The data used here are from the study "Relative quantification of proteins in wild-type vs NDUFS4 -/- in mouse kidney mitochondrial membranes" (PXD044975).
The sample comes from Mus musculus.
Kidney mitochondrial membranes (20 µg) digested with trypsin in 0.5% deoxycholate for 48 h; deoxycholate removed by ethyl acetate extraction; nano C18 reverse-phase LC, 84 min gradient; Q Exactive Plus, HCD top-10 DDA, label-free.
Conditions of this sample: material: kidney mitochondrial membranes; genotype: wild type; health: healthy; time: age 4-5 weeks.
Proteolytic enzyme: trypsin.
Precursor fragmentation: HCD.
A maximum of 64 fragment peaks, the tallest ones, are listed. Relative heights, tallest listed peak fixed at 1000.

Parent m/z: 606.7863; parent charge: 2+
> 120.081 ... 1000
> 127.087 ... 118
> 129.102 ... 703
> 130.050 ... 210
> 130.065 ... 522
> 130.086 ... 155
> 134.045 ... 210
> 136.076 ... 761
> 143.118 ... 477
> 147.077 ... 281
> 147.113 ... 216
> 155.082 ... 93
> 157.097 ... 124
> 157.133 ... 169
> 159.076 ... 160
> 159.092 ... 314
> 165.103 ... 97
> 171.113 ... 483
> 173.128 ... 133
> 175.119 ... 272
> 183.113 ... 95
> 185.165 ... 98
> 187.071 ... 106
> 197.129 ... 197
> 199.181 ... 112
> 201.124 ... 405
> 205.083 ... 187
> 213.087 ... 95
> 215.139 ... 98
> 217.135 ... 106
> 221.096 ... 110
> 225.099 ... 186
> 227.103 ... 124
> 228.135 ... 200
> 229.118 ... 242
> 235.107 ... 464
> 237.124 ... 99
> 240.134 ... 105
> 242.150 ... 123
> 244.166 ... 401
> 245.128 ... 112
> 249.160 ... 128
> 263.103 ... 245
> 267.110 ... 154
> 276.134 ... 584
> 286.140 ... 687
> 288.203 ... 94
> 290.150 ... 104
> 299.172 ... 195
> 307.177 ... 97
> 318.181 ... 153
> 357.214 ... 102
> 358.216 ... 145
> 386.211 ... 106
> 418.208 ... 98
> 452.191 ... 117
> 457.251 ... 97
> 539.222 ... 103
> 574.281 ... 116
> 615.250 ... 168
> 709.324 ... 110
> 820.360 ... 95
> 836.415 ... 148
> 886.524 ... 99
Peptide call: IGINAEHSWAD (prob. 0.55)
Neutral mass: 1211.558 Da
What each peak is: 134.045 is y1; 205.083 is y2; 615.250 is y5; 171.113 is b2; 187.071 is y2-H2O; 143.118 is a2; 159.092 is immonium W